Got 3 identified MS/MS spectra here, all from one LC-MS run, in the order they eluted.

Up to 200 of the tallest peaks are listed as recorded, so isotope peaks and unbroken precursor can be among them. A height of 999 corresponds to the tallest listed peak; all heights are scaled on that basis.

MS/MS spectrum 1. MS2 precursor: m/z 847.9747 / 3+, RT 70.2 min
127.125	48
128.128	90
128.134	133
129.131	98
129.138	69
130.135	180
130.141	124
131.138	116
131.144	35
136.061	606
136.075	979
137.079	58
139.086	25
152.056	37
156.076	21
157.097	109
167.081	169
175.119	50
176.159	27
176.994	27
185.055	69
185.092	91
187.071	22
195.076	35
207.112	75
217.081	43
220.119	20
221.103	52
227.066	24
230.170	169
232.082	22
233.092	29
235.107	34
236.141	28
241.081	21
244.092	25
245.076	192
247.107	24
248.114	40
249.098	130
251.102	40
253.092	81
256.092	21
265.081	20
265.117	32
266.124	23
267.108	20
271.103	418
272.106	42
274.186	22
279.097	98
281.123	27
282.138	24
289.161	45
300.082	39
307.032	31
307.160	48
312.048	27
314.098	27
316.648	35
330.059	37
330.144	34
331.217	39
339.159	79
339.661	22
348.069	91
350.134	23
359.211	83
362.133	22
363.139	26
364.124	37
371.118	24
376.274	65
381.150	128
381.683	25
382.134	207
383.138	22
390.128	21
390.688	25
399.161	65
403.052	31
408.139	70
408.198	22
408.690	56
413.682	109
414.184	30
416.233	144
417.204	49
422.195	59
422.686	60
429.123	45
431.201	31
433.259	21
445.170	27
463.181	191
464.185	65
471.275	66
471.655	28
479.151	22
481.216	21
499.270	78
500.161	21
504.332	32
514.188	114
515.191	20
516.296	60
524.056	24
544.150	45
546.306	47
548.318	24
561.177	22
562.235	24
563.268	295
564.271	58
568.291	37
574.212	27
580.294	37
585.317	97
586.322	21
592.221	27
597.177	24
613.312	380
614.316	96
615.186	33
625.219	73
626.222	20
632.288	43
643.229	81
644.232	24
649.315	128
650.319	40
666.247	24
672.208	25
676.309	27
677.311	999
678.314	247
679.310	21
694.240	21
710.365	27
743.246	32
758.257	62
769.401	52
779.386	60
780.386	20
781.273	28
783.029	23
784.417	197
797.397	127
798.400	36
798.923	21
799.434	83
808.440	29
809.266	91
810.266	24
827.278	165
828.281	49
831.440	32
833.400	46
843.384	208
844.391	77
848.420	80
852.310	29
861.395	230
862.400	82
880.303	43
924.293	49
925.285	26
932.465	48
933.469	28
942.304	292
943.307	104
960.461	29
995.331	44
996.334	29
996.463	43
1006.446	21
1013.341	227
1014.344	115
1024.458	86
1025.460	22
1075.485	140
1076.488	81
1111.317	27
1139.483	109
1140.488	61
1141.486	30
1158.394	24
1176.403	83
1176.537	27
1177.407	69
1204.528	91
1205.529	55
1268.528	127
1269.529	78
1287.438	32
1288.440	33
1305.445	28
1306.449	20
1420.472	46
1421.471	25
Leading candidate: [+229.1629]-EGM[+15.9949]NPSYDEYADS[+79.9663]DEDQHD (0.99)
Elemental formula: C97[13C]4H142N24[15N]O48PS | Bonds covered: 14 of 18 | Observed mass: 2540.902 Da
Fragment assignments: y2 at 271.103, y3 at 399.161, y4 at 514.188, y5 at 643.229, y6 at 758.257, y9 at 1111.317, b1 at 359.211, b2 at 416.233, b3 at 563.268, b4 at 677.311, b6 at 861.395, b7 at 1024.458, b8 at 1139.483, b9 at 1268.528, y2-H2O at 253.092, y3-H2O at 381.150, y3-NH3 at 382.134, y5-H2O at 625.219, y6-NH3^2+ at 371.118, y7-H3PO4 at 827.278, y8-H3PO4 at 942.304, y8-H3PO4^2+ at 471.655, y9-H3PO4 at 1013.341, y10-H3PO4 at 1176.403, y11-H3PO4 at 1305.445, y12-H3PO4 at 1420.472, y15-H2O^2+ at 924.293, b3-CH4SO at 499.270, b4-CH4SO at 613.312, b5-CH4SO at 710.365, b6-CH4SO at 797.397, b6-H2O at 843.384, b7-CH4SO at 960.461, b7-H2O at 1006.446, b8-CH4SO at 1075.485, b9-CH4SO at 1204.528, a1 at 331.217, a4 at 649.315, a6 at 833.400, a7 at 996.463, int(PS-CO) at 157.097, int(PS-H2O) at 167.081, int(PS) at 185.092, int(AD) at 187.071, int(YA-CO) at 207.112, int(DE-CO) at 217.081, int(DE-H2O) at 227.066, int(SY-H2O) at 233.092, int(YA) at 235.107, int(DQ) at 244.092, int(DE) at 245.076, int(SY) at 251.102, int(QH) at 266.124, int(YD) at 279.097, int(YAD) at 350.134, int(YDE-H2O) at 390.128, int(YDE) at 408.139, int(PSYD) at 463.181, int(PSYDE) at 592.221, immonium Y at 136.075, intact tag at 230.170, tag reporter at 127.125, tag reporter at 128.128, tag reporter at 128.134, tag reporter at 129.131, tag reporter at 129.138, tag reporter at 130.135, tag reporter at 130.141, tag reporter at 131.138, tag reporter at 131.144, immonium Y isotope at 137.079, y2 isotope at 272.106, y3-NH3 isotope at 383.138, int(PSYD) isotope at 464.185, y4 isotope at 515.191, b3 isotope at 564.271, b4-CH4SO isotope at 614.316, y5-H2O isotope at 626.222, y5 isotope at 644.232, a4 isotope at 650.319, b4 isotope at 678.314, b6-CH4SO isotope at 798.400, y7-H3PO4 isotope at 828.281, b6-H2O isotope at 844.391, b6 isotope at 862.400, y8-H3PO4 isotope at 943.307, y9-H3PO4 isotope at 1014.344, b7 isotope at 1025.460, b8-CH4SO isotope at 1076.488, b8 isotope at 1140.488, b8 2nd isotope at 1141.486, y10-H3PO4 isotope at 1177.407, b9-CH4SO isotope at 1205.529, b9 isotope at 1269.529, y11-H3PO4 isotope at 1306.449, y12-H3PO4 isotope at 1421.471

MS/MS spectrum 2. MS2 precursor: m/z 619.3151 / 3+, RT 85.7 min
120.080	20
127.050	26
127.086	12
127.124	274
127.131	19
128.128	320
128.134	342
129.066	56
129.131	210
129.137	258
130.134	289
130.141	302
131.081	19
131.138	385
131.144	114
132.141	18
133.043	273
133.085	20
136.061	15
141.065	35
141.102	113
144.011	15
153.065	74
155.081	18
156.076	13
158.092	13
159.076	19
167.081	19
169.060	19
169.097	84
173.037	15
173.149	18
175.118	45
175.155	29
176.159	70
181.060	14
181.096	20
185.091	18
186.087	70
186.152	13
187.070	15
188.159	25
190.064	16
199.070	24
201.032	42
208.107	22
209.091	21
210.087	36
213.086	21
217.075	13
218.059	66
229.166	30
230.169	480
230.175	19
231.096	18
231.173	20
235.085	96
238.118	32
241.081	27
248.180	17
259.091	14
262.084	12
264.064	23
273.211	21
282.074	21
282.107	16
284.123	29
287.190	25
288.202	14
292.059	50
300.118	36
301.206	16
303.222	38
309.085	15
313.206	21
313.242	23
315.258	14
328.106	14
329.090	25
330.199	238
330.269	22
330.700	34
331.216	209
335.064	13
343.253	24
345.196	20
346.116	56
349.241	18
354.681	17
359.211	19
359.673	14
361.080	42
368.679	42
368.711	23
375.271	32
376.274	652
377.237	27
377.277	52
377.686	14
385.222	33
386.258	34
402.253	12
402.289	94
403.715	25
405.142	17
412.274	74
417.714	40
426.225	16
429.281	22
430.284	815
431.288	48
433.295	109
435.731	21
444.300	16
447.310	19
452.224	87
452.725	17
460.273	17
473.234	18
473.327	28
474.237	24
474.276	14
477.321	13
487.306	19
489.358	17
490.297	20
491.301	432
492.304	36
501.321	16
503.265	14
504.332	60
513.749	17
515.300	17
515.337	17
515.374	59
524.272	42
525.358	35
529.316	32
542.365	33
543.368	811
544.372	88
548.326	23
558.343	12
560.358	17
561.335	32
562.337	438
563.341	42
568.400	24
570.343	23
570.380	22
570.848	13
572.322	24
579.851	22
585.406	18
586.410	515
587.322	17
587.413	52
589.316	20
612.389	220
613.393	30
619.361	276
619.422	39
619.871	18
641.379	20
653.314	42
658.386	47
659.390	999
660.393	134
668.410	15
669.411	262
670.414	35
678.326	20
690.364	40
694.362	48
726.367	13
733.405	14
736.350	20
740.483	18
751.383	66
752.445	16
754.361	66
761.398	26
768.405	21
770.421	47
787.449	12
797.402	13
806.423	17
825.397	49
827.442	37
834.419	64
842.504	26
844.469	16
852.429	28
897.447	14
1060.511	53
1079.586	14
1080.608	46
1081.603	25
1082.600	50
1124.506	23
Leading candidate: [+229.1629]-TVLC[+47.9847]GTC[+57.0215]GQPADK[+229.1629] (0.90)
Elemental formula: C70[13C]8H132N18[15N]2O27S2 | Bonds covered: 12 of 12 | Observed mass: 1854.923 Da
Fragment assignments: y1 at 376.274, y2 at 491.301, y3 at 562.337, y4 at 659.390, y4^2+ at 330.199, y5 at 787.449, y6 at 844.469, b1 at 331.216, b2 at 430.284, b3 at 543.368, b4 at 694.362, b5 at 751.383, b6 at 852.429, y2-NH3 at 474.276, y4-H2O at 641.379, y5-NH3 at 770.421, y5-H2O^2+ at 385.222, y6-NH3 at 827.442, y12-H2O^2+ at 754.361, b2-H2O at 412.274, b3-H2O at 525.358, b6-H2O at 834.419, a1 at 303.222, a2 at 402.289, a3 at 515.374, int(GT-CO) at 131.081, int(GT-H2O) at 141.065, int(PA-CO) at 141.102, int(GQ-CO) at 158.092, int(GT) at 159.076, int(PA) at 169.097, int(GQ) at 186.087, int(AD) at 187.070, int(C[+57.0215]G-CO) at 190.064, int(C[+57.0215]G) at 218.059, int(TC[+57.0215]) at 262.084, int(PAD) at 284.123, int(C[+57.0215]GQ) at 346.116, immonium C(cam) at 133.043, intact tag at 230.169, tag reporter at 127.124, tag reporter at 127.131, tag reporter at 128.128, tag reporter at 128.134, tag reporter at 129.131, tag reporter at 129.137, tag reporter at 130.134, tag reporter at 130.141, tag reporter at 131.138, tag reporter at 131.144, tag reporter isotope at 132.141, intact tag isotope at 231.173, y4^2+ isotope at 330.700, y1 isotope at 377.277, b2 isotope at 431.288, y2 isotope at 492.304, b3 isotope at 544.372, y3 isotope at 563.341, y4 isotope at 660.393

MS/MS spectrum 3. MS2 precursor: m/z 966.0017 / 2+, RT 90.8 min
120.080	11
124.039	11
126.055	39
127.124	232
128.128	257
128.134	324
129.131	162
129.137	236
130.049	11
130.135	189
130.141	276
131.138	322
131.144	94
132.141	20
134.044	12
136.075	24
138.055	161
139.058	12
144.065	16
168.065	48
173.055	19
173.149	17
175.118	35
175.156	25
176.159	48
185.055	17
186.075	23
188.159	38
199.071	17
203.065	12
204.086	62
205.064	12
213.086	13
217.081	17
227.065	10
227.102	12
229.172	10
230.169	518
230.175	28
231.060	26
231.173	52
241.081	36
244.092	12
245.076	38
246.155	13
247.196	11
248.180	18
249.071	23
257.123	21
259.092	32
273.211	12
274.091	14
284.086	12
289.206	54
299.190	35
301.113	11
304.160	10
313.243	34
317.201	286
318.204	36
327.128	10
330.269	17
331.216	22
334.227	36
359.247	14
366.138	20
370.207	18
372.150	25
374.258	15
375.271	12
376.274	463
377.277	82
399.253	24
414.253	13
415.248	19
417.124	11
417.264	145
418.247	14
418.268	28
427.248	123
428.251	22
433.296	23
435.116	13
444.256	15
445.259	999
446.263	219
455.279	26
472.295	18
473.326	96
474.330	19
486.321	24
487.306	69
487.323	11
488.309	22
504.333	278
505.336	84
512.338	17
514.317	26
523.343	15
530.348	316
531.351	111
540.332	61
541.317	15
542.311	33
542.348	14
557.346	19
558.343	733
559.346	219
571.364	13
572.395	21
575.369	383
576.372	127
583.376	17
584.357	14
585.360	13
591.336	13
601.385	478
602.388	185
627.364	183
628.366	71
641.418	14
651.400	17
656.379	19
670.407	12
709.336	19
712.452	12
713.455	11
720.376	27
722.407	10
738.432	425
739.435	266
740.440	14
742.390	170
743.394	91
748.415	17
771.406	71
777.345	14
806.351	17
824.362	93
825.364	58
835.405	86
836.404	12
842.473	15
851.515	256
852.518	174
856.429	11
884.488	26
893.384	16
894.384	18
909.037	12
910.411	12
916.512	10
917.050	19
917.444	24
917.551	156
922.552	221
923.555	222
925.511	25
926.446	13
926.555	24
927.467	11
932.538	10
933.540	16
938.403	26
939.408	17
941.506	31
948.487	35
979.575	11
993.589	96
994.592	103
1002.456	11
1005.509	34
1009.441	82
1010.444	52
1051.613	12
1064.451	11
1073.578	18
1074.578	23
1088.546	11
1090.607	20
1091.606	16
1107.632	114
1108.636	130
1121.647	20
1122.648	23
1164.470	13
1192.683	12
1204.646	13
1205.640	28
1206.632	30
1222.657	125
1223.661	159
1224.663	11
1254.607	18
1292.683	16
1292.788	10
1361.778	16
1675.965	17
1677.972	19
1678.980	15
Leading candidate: [+229.1629]-SQIC[+47.9847]DNAALYAQK[+229.1629] (0.90)
Elemental formula: C76[13C]8H137N19[15N]2O28S | Bonds covered: 12 of 12 | Observed mass: 1929.989 Da
Fragment assignments: y1 at 376.274, y2 at 504.333, y3 at 575.369, y4 at 738.432, y5 at 851.515, y6 at 922.552, y7 at 993.589, y8 at 1107.632, y9 at 1222.657, b1 at 317.201, b2 at 445.259, b3 at 558.343, b4 at 709.336, b5 at 824.362, b6 at 938.403, b7 at 1009.441, y1-NH3 at 359.247, y2-H2O at 486.321, y2-NH3 at 487.306, y8-NH3 at 1090.607, y9-H2O at 1204.646, y9-NH3 at 1205.640, b2-H2O at 427.248, b3-H2O at 540.332, b3-NH3 at 541.317, b5-H2O at 806.351, a1 at 289.206, a2 at 417.264, a3 at 530.348, a6 at 910.411, int(NAA) at 257.123, int(DNA) at 301.113, int(NAAL) at 370.207, int(DNAA) at 372.150, immonium Y at 136.075, intact tag at 230.169, tag reporter at 127.124, tag reporter at 128.128, tag reporter at 128.134, tag reporter at 129.131, tag reporter at 129.137, tag reporter at 130.135, tag reporter at 130.141, tag reporter at 131.138, tag reporter at 131.144, tag reporter isotope at 132.141, intact tag isotope at 231.173, b1 isotope at 318.204, y1 isotope at 377.277, a2 isotope at 418.268, b2-H2O isotope at 428.251, b2 isotope at 446.263, y2-H2O isotope at 487.323, y2-NH3 isotope at 488.309, y2 isotope at 505.336, a3 isotope at 531.351, b3 isotope at 559.346, y3 isotope at 576.372, y4 isotope at 739.435, y4 2nd isotope at 740.440, b5 isotope at 825.364, y5 isotope at 852.518, y6 isotope at 923.555, b6 isotope at 939.408, y7 isotope at 994.592, b7 isotope at 1010.444, y8-NH3 isotope at 1091.606, y8 isotope at 1108.636, y9 isotope at 1223.661, y9 2nd isotope at 1224.663

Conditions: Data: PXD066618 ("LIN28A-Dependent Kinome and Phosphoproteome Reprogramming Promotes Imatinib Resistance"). Sample: Homo sapiens. The study compares the proteome and phosphoproteome of the K562 chronic myeloid leukemia cell line with an imatinib-resistant derivative (ImR), cultured with or without imatinib, to find mediators of tyrosine kinase inhibitor resistance. Further TMT plexes compare ImR cells with LIN28A shRNA knockdown against scrambled control, and K562 cells overexpressing LIN28A against empty vector. Each run is a high-pH fraction of one multiplexed TMT-11plex pool, so conditions are mixed within each run. Experimental condition: material: cells; medium: IMDM with GlutaMAX and 10% fetal bovine serum; extract: pSer/pThr phosphopeptides (Ti4+-IMAC). Protein digestion was performed with trypsin. MS instrument: Q Exactive Plus | fragmentation: HCD.